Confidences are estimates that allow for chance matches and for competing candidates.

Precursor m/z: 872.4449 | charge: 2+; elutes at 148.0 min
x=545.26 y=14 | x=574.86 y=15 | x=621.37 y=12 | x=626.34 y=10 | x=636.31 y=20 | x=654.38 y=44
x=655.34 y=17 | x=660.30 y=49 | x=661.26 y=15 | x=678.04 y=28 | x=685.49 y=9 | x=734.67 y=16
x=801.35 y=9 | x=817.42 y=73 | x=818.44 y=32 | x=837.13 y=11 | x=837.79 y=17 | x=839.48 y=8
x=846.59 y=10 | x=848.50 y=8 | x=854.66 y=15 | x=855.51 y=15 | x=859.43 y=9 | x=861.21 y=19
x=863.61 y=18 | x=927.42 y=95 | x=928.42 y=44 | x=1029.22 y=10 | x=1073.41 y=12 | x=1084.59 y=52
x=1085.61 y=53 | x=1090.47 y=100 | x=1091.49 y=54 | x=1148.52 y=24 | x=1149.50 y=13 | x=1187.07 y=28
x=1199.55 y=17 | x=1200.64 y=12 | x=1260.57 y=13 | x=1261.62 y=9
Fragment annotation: y5 545.26; y6 +D 660.30; y9 +PAV 927.42; y10 +Y 1090.47; y12 +GI 1260.57; b7 654.38; b8 +Y 817.42; b11 +PAV 1084.59; b12 +D 1199.55; b7-H2O 636.31; a7 626.34; parent-H2O++ 863.61; b7 isotope 655.34; y6 isotope 661.26; b8 isotope 818.44; y9 isotope 928.42; y10 isotope 1091.49; b12 isotope 1200.64; y12 isotope 1261.62
Matches: {"GIAELGIYPAVDPLDSN": "highly likely"}
Theoretical neutral mass: 1742.8727 Da
Bonds covered: 5 of 16
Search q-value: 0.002
Observed mass: 1742.875 Da
Cleavage: one end was not made by the enzyme
Residues whose order the peaks leave open: G1-L5, G6-I7, P9-V11, P13-N17

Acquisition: The specimen is from Magallana gigas. Sample conditions: material: gill mitochondria; extract: phosphoprotein-enriched mitochondrial proteins. Proteolytic enzyme: trypsin. How were the ions fragmented? By CID. Expect fragment mass errors of up to 0.5 m/z.